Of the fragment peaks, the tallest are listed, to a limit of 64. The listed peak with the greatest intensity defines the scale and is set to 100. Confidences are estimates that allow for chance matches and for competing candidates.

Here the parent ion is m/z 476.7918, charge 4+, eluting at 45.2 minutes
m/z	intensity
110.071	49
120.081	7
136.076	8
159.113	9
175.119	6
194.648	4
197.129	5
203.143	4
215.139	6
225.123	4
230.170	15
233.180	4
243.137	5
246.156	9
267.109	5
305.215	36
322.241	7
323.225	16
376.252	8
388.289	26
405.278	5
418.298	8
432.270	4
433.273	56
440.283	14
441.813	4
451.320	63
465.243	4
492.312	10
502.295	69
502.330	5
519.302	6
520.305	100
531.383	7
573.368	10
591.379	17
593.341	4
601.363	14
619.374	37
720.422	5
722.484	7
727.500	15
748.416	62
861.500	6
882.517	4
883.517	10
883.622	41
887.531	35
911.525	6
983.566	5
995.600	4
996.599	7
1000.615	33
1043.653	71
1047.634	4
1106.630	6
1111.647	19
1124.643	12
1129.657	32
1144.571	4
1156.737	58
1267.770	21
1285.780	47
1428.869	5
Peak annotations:
* 451.320 = y1 +K[TMTpro]
* 883.622 = y2 +K[TMTpro]
* 1043.653 = y3 +C[Carbamidomethyl]
* 1156.737 = y4 +L
* 1285.780 = y5 +E
* 433.273 = b1 +[TMTpro]-Q
* 520.305 = b2 +S
* 619.374 = b3 +V
* 748.416 = b4 +E
* 861.500 = b5 +L
* 1267.770 = y5-H2O
* 502.295 = b2-H2O
* 601.363 = b3-H2O
* 405.278 = a1
* 492.312 = a2
* 591.379 = a3
* 720.422 = a4
* 593.341 = internal-C[Carbamidomethyl]K[TMTpro]
* 305.215 = tag ion
Peptide candidates:
- [TMTpro]-QSVELC[Carbamidomethyl]K[TMTpro]K[TMTpro] [very strong, 99%]
Matched intensity: 61%; Cleavages seen: 7 of 7; Protein match: Clathrin heavy chain 1 (Cltc, P11442); Location: 1523-1530; Species: Rattus norvegicus; Precursor neutral mass: 1903.138 Da

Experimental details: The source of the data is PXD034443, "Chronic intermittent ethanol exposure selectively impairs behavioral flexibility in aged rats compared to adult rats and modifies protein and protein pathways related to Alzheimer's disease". The sample under study is from Rattus norvegicus. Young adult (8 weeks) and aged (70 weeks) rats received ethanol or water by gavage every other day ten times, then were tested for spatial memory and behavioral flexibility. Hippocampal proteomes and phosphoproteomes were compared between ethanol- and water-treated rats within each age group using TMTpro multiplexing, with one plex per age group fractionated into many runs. The sample: material: hippocampus; time: young adult (8 weeks old at start); tmt mix: ethanol gavage and water gavage rats; fraction: 11. The proteins were cleaved with trypsin. Instrument used: Q Exactive HF.